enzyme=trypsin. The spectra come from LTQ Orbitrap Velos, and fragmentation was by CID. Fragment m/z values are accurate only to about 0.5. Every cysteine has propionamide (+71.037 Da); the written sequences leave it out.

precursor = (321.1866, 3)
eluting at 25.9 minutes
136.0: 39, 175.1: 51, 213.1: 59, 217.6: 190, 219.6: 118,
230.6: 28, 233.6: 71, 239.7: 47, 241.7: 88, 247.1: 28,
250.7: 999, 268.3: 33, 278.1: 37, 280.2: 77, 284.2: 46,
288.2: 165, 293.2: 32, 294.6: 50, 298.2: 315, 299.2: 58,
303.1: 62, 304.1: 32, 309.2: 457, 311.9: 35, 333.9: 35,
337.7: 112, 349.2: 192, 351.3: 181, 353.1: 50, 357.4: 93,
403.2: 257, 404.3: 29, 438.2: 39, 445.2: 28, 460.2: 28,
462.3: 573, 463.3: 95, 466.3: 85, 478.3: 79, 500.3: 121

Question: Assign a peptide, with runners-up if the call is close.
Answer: {"KIGYPDIR": "99%"}

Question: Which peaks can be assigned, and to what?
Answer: 136.0 (Y immonium); 175.1 (y1); 241.7 (y4-H2O++); 250.7 (y4++); 280.2 (b5++); 288.2 (y2); 337.7 (b6++); 403.2 (y3); 404.3 (y3 isotope); 462.3 (b4); 463.3 (b4 isotope); 500.3 (y4)

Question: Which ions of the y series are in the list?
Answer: y1, y2, y3 and y4.

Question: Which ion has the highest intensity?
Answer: It is y4++ at m/z 250.7: the last 4 residues (PDIR), charge 2+.

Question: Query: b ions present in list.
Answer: b4, b5 and b6.